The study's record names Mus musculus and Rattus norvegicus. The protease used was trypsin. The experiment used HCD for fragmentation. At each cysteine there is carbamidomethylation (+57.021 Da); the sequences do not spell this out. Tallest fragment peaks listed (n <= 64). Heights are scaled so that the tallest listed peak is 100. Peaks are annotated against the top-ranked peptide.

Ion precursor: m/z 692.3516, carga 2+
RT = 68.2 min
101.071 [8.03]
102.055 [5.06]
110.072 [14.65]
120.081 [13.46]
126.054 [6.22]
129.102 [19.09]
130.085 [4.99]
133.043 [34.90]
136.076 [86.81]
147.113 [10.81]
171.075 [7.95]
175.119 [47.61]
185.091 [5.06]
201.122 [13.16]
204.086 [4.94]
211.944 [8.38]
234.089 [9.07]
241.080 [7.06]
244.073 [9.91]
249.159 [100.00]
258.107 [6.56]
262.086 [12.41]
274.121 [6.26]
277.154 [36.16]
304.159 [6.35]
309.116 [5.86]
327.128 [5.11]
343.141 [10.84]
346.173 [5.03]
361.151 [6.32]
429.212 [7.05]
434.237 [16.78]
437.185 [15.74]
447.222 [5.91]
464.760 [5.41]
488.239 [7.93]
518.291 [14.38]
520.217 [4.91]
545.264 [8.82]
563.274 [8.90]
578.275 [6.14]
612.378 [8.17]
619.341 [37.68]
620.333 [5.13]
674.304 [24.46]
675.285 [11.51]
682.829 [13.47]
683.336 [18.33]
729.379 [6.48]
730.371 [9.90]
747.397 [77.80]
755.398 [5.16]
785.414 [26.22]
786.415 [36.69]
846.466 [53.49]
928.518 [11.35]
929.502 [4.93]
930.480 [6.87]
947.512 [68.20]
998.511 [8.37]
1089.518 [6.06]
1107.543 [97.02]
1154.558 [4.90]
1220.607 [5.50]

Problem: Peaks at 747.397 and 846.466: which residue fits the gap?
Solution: gap=99.069; residue=valine (V); residue mass=99.068

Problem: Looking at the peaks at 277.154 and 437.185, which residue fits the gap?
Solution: A gap of 160.031 fits cysteine (C) with carbamidomethylation, residue mass 160.031.

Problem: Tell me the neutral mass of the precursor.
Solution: First m/z − 1.00728, then × 2: 1382.689 Da.

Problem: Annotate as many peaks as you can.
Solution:
ion	m/z
y1	175.119
y2	304.159
y4	518.291
y5	619.341
y6	747.397
y7	846.466
y8	947.512
y9	1107.543
b2	277.154
b3	437.185
y6-NH3	730.371
y8-H2O	929.502
y8-NH3	930.480
y9-H2O^2+	545.264
b4-H2O	520.217
a2	249.159
internal-TV	201.122
internal-CT-CO	234.089
internal-CT-H2O	244.073
internal-CT	262.086
internal-LC	274.121
internal-CTV-H2O	343.141
internal-CTV	361.151
imm Q	101.071
imm E	102.055
imm C(cam)	133.043
imm Y	136.076
y5 iso1	620.333

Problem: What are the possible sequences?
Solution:
  YLCTVQTTLER 99%

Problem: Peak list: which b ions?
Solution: b2 and b3.

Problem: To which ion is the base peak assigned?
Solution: m/z 249.159 corresponds to a2, i.e. the first 2 residues (YL), charge 1+, minus CO.

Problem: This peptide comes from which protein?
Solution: Contactin-6 (Cntn6, Q9JMB8, Mus musculus), residues 575 to 585; the same sequence is also encoded elsewhere (other genes: 2).

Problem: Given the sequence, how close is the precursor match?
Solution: We calculate m/z 692.3505, so the error is +1.6 ppm.